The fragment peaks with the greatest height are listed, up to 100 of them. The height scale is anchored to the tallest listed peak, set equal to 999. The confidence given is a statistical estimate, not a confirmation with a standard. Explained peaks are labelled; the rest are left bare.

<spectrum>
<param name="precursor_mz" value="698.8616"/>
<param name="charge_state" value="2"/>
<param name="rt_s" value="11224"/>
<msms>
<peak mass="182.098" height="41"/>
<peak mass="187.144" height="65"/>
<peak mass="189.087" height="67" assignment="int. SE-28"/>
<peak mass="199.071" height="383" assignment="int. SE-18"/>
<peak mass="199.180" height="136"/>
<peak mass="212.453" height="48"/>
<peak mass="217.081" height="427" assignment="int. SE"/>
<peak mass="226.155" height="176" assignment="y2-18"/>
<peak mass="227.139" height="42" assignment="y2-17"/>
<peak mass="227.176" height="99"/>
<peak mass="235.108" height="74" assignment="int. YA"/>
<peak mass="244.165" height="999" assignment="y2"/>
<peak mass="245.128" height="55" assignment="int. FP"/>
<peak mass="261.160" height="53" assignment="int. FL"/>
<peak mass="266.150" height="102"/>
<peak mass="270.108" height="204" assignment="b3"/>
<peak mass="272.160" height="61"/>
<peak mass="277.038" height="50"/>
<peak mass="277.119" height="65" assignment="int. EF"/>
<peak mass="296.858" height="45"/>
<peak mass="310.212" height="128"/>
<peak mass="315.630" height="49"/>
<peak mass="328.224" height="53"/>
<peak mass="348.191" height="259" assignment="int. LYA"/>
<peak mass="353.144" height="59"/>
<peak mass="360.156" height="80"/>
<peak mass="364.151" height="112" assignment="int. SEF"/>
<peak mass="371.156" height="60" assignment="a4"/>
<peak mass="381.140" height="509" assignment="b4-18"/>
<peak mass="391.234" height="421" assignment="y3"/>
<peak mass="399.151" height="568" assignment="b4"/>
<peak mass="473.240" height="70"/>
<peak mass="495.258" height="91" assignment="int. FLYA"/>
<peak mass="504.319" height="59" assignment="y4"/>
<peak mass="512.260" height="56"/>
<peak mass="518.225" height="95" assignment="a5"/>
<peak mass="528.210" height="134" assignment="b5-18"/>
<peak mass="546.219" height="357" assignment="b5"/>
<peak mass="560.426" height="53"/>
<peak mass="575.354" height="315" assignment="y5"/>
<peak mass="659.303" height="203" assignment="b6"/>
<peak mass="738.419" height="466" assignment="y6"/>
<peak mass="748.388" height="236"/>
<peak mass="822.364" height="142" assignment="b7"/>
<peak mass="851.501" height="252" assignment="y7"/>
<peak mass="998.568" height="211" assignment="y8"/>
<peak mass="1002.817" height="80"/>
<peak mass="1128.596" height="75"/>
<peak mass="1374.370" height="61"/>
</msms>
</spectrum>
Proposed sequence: [Glu->pyro-Glu]-EASEFLYALFPK (75%)
Precursor neutral mass: 1395.709 Da

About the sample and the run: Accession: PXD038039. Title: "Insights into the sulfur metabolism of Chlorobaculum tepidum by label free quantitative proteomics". In terms of species, the sample is from Chlorobaculum tepidum TLS. Label-free proteomics of the green sulfur bacterium Chlorobaculum tepidum at different metabolic states: sulfur production (10 h), start (20 h) and end (40 h) of sulfur consumption after incubation. Whole cell lysates and purified extracellular sulfur globules were analysed. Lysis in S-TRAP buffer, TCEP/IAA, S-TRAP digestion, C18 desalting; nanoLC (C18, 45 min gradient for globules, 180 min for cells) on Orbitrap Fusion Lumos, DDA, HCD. Conditions of this sample: material: whole cell lysate; time: 40 hours post incubation. Proteins were digested with trypsin. The technique used to fragment the peptides was HCD.